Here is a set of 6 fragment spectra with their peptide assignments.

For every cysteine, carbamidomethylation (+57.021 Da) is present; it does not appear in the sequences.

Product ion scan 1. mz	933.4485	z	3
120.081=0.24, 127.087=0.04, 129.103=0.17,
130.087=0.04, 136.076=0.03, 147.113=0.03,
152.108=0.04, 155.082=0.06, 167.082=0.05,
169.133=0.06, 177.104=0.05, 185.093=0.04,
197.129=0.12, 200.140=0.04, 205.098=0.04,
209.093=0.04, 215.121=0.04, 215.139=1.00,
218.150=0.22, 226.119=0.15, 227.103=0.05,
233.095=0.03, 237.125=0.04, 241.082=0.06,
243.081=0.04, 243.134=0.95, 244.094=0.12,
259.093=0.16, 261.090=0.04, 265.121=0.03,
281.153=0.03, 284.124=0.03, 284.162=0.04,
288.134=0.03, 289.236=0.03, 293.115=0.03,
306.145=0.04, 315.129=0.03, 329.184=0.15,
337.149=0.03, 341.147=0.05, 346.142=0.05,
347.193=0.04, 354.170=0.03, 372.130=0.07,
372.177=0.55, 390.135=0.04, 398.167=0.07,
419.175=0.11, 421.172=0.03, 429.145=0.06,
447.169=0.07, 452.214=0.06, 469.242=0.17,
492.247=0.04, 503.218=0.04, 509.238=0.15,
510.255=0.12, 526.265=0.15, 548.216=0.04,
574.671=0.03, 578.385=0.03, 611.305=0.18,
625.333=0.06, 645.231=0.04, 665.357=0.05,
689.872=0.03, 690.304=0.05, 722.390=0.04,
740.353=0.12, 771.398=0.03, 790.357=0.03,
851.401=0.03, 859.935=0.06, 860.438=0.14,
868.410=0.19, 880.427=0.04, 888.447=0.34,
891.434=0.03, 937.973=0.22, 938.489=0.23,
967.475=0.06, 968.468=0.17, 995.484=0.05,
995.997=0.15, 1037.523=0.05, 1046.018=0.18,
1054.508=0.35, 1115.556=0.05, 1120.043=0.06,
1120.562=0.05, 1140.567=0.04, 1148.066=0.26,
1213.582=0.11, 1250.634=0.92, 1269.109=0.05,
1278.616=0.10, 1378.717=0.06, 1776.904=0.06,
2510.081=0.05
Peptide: LEEMGFTDVGPENKPVSVQETYEAK as its M+1 isotope [90%]
Explained intensity: 76%
Backbone bonds with an ion: 19 of 24
Order taken from the database: L1-E2, G5-F6, P11-N13, P15-V16
Peak labels:
- a2, 215.139
- b2, 243.134
- y11, 1250.634
- b3, 372.177
- y9, 1054.508
- y16²⁺, 888.447
- y21²⁺, 1148.066
- Imm-F, 120.081
- y17²⁺, 937.973
- y2, 218.150
- y7, 868.410
- y5, 611.305
- y19²⁺, 1046.018
- y1-H2O, 129.103
- int. PENK, 469.242
- int. EE, 259.093
- y3-H2O, 329.184
- y15²⁺ M+1, 860.438
- int. EN, 244.094
- int. PV, 197.129
- y4, 510.255
- y6, 740.353
- y22²⁺, 1213.582
- int. GPEN, 398.167
- y8, 967.475
- y12, 1378.717
- int. PV-CO, 169.133
- int. GP, 155.082
- y15²⁺, 859.935
- int. EE-H2O, 241.082
- int. PE, 227.103
- int. PEN, 341.147
- y23-H2O²⁺, 1269.109
- int. GF-CO, 177.104
- y18²⁺, 995.484
- b4, 503.218
- int. GF, 205.098
- int. EEM, 390.135
- int. PE-H2O, 209.093
- y1-NH3, 130.087
- int. EM-H2O, 243.081
- y3, 347.193
- int. PVS, 284.162
- int. EM, 261.090
- y4-H2O, 492.247
- y2-H2O, 200.140
- int. GP-CO, 127.087
- int. TY-CO, 237.125
- int. GFT, 306.145
- int. EM-CO, 233.095
- int. GFTD, 421.172
- y1, 147.113
- y12²⁺, 689.872
- b3-H2O, 354.170
- Imm-Y, 136.076
- int. GFT-H2O, 288.134
- int. GPE, 284.124
- int. TY, 265.121
- int. YE, 293.115

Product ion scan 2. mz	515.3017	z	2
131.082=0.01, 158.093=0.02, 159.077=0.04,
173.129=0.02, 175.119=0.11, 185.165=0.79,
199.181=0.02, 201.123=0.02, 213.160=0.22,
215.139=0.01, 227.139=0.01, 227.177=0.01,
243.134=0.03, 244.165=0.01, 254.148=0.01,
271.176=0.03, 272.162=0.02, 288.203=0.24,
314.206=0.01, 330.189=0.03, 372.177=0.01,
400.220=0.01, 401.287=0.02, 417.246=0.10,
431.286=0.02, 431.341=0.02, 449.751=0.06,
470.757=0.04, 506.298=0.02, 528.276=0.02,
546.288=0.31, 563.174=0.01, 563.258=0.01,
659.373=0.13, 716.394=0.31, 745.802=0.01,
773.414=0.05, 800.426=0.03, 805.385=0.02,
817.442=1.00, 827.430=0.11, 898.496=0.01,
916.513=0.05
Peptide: LVTGIEELR [99%]
Explained intensity: 90%
Backbone bonds with an ion: 8 of 8
Order taken from the database: none
Peak labels:
- y7, 817.442
- a2, 185.165
- y6, 716.394
- y4, 546.288
- y2, 288.203
- b2, 213.160
- y5, 659.373
- y1, 175.119
- y3, 417.246
- y8-H2O²⁺, 449.751
- y8, 916.513
- int. TG, 159.077
- int. IE, 243.134
- y5²⁺, 330.189
- y2-NH3, 271.176
- y4-H2O, 528.276
- int. VT, 201.123
- y1-NH3, 158.093
- prec-H2O²⁺, 506.298
- int. VT-CO, 173.129
- int. TGI, 272.162
- int. TGI-H2O, 254.148
- int. IEE, 372.177
- int. IE-CO, 215.139
- y8-H2O, 898.496
- y3-NH3, 400.220
- b3, 314.206
- int. TG-CO, 131.082

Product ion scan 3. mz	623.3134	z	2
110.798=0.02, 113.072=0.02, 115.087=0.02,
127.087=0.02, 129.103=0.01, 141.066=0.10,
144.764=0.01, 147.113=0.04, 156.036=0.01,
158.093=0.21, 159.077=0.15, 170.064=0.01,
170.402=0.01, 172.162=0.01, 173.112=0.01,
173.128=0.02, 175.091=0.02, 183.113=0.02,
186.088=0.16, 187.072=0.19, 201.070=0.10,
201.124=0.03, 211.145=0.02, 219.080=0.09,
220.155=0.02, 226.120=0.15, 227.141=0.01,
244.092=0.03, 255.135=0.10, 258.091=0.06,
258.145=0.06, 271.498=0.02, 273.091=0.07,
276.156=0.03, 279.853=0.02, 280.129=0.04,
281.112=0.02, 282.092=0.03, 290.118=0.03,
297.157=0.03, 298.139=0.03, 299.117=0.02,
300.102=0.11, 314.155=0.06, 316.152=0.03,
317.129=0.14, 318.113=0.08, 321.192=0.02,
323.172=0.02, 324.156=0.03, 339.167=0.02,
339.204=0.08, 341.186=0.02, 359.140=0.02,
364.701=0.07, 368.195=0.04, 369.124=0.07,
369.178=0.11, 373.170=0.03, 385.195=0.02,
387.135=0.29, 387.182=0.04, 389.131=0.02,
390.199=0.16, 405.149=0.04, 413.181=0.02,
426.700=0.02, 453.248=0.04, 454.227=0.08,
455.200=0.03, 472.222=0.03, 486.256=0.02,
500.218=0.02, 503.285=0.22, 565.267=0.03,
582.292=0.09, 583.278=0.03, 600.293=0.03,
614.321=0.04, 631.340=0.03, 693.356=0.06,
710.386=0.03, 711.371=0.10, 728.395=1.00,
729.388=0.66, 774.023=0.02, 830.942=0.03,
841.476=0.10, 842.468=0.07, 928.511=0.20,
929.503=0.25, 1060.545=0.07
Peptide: N[Deamidated]AMSLPQLNEK [99%]
Explained intensity: 54%
Backbone bonds with an ion: 9 of 10
Order taken from the database: N1-A2
Peak labels:
- y6, 728.395
- b4-H2O, 387.135
- y4, 503.285
- y8, 928.511
- b2, 187.072
- y3, 390.199
- int. PQ, 226.120
- a2, 159.077
- b3-H2O, 300.102
- y7, 841.476
- int. MS-H2O, 201.070
- y6-NH3, 711.371
- int. MS, 219.080
- int. PQLNE, 582.292
- int. LPQ, 339.204
- b3, 318.113
- y6²⁺, 364.701
- y2-H2O, 258.145
- b4, 405.149
- int. PQLN, 453.248
- y1, 147.113
- y5-NH3, 614.321
- y3-NH3, 373.170
- y5, 631.340
- y6-H2O, 710.386
- int. SL, 201.124
- y2, 276.156
- int. NE, 244.092
- a3, 290.118
- b5-H2O, 500.218
- int. SL-CO, 173.128
- y4-NH3, 486.256
- int. SL-H2O, 183.113
- int. LP, 211.145
- y1-H2O, 129.103

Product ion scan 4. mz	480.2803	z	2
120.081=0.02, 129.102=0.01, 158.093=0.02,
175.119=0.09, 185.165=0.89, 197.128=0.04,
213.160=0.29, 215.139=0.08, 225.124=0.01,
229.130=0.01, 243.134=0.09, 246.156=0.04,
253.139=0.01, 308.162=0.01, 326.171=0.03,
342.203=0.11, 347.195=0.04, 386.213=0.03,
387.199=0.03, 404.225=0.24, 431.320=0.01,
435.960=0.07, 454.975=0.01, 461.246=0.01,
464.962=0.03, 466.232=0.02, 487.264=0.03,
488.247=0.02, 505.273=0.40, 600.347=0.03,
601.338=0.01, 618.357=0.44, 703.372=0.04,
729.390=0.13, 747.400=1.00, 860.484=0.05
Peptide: VIELTGTAR [99%]
Explained intensity: 93%
Backbone bonds with an ion: 7 of 8
Order taken from the database: G6-T7
Peak labels:
- y7, 747.400
- a2, 185.165
- y6, 618.357
- y5, 505.273
- b2, 213.160
- y4, 404.225
- y7-H2O, 729.390
- b3, 342.203
- int. IE, 243.134
- y1, 175.119
- int. LT, 215.139
- y8, 860.484
- y2, 246.156
- int. LT-H2O, 197.128
- y4-NH3, 387.199
- y6-H2O, 600.347
- y4-H2O, 386.213
- y5-H2O, 487.264
- y5-NH3, 488.247
- y1-NH3, 158.093
- y2-NH3, 229.130
- int. IE-H2O, 225.124
- y5²⁺, 253.139

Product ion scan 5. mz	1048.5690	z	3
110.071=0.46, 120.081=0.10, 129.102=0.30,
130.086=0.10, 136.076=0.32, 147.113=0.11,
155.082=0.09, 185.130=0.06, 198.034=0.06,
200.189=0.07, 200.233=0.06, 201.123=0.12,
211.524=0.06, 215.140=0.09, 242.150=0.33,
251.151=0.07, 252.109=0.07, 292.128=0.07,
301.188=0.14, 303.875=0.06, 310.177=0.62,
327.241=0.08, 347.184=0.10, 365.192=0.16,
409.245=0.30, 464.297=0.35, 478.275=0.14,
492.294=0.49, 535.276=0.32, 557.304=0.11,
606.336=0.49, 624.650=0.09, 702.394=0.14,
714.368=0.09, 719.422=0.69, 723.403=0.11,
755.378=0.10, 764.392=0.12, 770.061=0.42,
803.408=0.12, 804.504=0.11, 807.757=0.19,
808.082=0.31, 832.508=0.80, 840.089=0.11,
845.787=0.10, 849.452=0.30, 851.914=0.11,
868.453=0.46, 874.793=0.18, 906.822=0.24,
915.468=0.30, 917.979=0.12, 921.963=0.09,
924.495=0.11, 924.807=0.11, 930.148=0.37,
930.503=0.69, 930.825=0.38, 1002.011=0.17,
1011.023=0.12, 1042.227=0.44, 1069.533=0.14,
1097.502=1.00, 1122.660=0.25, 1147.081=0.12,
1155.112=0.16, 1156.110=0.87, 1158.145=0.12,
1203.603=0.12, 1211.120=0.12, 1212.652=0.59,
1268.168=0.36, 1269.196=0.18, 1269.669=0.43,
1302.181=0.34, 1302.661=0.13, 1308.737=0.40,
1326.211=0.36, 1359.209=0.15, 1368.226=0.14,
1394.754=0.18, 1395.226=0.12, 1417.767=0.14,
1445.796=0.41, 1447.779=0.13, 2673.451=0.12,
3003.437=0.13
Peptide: AGLLHNILPSQSTDLHHSVGTELLSLVYK as its M+1 isotope [90%]
Explained intensity: 56%
Backbone bonds with an ion: 14 of 28
Order taken from the database: A1-L3, P9-D14, L15-H16, S18-V19, G20-L23, L24-L26
Peak labels:
- y21²⁺, 1156.110
- b8, 832.508
- b7, 719.422
- y2, 310.177
- y22²⁺, 1212.652
- b6, 606.336
- b5, 492.294
- Imm-H, 110.071
- prec-H2O³⁺, 1042.227
- y13, 1445.796
- y12, 1308.737
- y24²⁺, 1326.211
- a5, 464.297
- b25-H2O²⁺, 1302.181
- b3, 242.150
- Imm-Y, 136.076
- b16²⁺, 849.452
- y3, 409.245
- y1-H2O, 129.102
- y10, 1122.660
- y23²⁺, 1269.196
- y25²⁺, 1394.754
- b19-H2O²⁺, 1002.011
- int. LHN, 365.192
- b26-NH3²⁺, 1359.209
- int. LLHN, 478.275
- b7-NH3, 702.394
- b14, 1447.779
- b25-NH3²⁺, 1302.661
- b19²⁺, 1011.023
- b17²⁺, 917.979
- int. LS, 201.123
- y21-H2O²⁺, 1147.081
- b23²⁺, 1211.120
- a8, 804.504
- y13²⁺, 723.403
- y1, 147.113
- y1-NH3, 130.086
- int. LH, 251.151
- int. HN, 252.109

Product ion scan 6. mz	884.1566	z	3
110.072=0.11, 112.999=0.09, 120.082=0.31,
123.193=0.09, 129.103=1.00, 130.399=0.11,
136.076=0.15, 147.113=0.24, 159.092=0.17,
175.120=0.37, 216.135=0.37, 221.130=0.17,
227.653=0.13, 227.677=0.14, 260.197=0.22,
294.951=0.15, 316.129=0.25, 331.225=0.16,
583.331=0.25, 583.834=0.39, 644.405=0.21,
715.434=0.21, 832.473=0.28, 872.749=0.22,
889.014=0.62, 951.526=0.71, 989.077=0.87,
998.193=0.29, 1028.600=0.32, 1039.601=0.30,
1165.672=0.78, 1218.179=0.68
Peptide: SKDDQVTVIGAGVTLHEALAAAELLK as its M+1 isotope [90%]
Explained intensity: 57%
Backbone bonds with an ion: 10 of 25
Order taken from the database: S1-K2, D3-V6, T7-V8, G10-L15, E17-L19, A21-L24
Peak labels:
- y1-H2O, 129.103
- y20²⁺, 989.077
- y11, 1165.672
- y18²⁺, 889.014
- y11²⁺ M+1, 583.834
- b2, 216.135
- y10, 1028.600
- y17²⁺, 832.473
- y11²⁺, 583.331
- y1, 147.113
- y2, 260.197
- y7, 715.434
- y6, 644.405
- Imm-H, 110.072

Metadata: Organism(s): Homo sapiens. The protein sample was treated with trypsin for digestion. Dissociation method: HCD.